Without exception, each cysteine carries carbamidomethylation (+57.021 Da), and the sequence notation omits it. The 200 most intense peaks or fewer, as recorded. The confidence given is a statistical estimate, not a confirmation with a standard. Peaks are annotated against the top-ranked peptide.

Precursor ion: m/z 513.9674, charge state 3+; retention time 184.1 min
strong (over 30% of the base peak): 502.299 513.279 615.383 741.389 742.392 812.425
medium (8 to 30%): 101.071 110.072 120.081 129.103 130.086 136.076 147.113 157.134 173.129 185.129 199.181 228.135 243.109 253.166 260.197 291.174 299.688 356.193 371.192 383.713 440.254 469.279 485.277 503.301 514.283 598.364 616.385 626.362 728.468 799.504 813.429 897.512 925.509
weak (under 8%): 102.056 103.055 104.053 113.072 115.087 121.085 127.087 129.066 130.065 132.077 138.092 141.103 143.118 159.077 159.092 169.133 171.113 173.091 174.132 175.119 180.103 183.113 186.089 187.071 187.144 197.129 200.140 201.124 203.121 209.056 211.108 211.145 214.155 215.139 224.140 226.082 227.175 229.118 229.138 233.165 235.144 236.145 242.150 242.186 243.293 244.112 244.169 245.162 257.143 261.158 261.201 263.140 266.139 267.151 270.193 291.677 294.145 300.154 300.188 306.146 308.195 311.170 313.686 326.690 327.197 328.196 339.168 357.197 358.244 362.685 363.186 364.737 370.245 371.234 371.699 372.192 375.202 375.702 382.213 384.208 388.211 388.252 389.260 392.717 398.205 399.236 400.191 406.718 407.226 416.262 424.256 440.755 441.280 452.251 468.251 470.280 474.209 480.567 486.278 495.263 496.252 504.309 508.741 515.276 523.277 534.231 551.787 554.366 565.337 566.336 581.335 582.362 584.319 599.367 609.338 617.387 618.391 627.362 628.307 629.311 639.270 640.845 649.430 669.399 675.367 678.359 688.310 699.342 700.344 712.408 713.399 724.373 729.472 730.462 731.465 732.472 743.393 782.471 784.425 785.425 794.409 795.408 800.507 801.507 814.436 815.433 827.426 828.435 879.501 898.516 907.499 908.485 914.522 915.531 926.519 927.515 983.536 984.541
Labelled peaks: {"147.113": "y1", "260.197": "y2", "388.252": "y3", "502.299": "y4", "615.383": "y5", "308.195": "y5(2+)", "728.468": "y6", "364.737": "y6(2+)", "799.504": "y7", "270.193": "b2", "399.236": "b3", "257.143": "b4(2+)", "626.362": "b5", "313.686": "b5(2+)", "741.389": "b6", "812.425": "b7", "406.718": "b7(2+)", "925.509": "b8", "129.103": "y1-18", "130.086": "y1-17", "242.186": "y2-18", "370.245": "y3-18", "485.277": "y4-17", "782.471": "y7-17", "897.512": "y8-17", "253.166": "b2-17", "127.087": "b2-17(2+)", "382.213": "b3-17", "495.263": "b4-18", "496.252": "b4-17", "609.338": "b5-17", "362.685": "b6-17(2+)", "794.409": "b7-18", "795.408": "b7-17", "398.205": "b7-17(2+)", "907.499": "b8-18", "908.485": "b8-17", "598.364": "a5", "713.399": "a6", "157.134": "internal AL-28", "159.077": "internal DA-28", "185.129": "internal AL", "187.071": "internal DA", "199.181": "internal LL-28", "200.140": "internal NL-28", "201.124": "internal LD-28", "214.155": "internal QL-28", "227.175": "internal LL", "228.135": "internal NL", "229.118": "internal LD", "242.150": "internal QL", "243.109": "internal NQ", "300.154": "internal LDA", "356.193": "internal LNQ", "469.279": "internal LLNQ", "513.279": "internal RQ(deam)NL", "101.071": "imm(Q)", "229.138": "internal NL 13C", "244.112": "internal NQ 13C", "261.201": "y2 13C", "357.197": "internal LNQ 13C", "363.186": "b6-17(2+) 13C", "470.280": "internal LLNQ 13C", "486.278": "y4-17 13C", "503.301": "y4 13C", "504.309": "y4 13C2", "514.283": "internal RQ(deam)NL 13C", "599.367": "a5 13C", "616.385": "y5 13C", "617.387": "y5 13C2", "618.391": "y5 13C3", "627.362": "b5 13C", "729.472": "y6 13C", "742.392": "b6 13C", "743.393": "b6 13C2", "800.507": "y7 13C", "801.507": "y7 13C2", "813.429": "b7 13C", "814.436": "b7 13C2", "815.433": "b7 13C3", "898.516": "y8-17 13C", "926.519": "b8 13C", "927.515": "b8 13C2"}
Candidate peptides:
1) LRQ(deam)NLDALLNQLK, fairly confident
Mods: deamidation on Q3
Elemental formula: C67H118N20O21
Taxon: Homo sapiens
Neutral mass: 1538.880 Da

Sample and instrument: The material is from Homo sapiens. Experimental condition: material: cells; extract: HLA class I bound peptides (immunoprecipitation); fraction: SCX fraction 3. For these spectra the fragmentation method was HCD.